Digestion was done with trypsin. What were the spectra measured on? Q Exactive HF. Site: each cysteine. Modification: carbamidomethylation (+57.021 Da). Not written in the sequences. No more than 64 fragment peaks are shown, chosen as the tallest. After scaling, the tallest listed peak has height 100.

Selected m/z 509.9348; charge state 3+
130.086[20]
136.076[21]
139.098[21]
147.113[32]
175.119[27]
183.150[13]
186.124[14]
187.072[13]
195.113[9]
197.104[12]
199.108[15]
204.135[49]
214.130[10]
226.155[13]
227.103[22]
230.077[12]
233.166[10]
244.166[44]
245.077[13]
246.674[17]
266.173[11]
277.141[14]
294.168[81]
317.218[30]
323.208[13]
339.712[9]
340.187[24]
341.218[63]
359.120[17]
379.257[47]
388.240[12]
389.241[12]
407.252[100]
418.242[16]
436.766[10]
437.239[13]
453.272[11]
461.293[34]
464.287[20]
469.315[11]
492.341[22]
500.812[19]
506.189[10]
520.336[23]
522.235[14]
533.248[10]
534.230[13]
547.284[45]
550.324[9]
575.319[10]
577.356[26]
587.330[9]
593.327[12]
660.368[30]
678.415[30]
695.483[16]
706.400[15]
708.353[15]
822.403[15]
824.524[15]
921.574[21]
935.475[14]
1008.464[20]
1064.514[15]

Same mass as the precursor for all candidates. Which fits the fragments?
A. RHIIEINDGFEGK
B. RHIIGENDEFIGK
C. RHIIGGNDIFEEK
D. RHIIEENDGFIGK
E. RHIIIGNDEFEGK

The peptide is RHIIGENDEFIGK (B).

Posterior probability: 99%
Ions assigned: b3+ (407.252), b2+ (294.168), y2+ (204.135), a3+ (379.257), y1+ (147.113), y3+ (317.218), b5+ (577.356), b4+ (520.336), a4+ (492.341), y9+ (1008.464), y4+ (464.287), y1-NH3+ (130.086), internal END (359.120), b9+ (1064.514), y6+ (708.353), b6+ (706.400), y7+ (822.403), b8+ (935.475), b2-NH3+ (277.141), y2-H2O+ (186.124), internal DE (245.077), internal GE (187.072), b3-H2O+ (389.241), internal ND (230.077), y5+ (593.327), a2+ (266.173), internal NDEF (506.189), y5-H2O+ (575.319)